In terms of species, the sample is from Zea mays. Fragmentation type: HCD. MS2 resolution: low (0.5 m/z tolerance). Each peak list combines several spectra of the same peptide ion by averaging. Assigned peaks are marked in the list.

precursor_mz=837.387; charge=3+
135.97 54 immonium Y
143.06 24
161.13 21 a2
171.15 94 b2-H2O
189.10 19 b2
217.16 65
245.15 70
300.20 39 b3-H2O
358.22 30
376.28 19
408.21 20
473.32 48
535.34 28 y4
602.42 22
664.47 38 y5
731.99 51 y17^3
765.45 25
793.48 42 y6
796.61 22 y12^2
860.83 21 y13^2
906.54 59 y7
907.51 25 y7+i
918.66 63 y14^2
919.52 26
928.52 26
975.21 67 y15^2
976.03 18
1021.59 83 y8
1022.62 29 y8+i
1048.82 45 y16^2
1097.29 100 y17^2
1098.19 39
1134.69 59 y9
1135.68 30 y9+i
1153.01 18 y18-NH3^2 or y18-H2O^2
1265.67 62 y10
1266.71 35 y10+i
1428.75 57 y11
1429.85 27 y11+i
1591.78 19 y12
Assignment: STEPFLDEYYMLDLEETMRK
Match confidence: 99%
Elemental formula: C111H168N24O38S2
Theoretical neutral mass: 2509.1393 Da
Cleavages seen: 15 of 19
Order taken from the database: S1-T2, T17-K20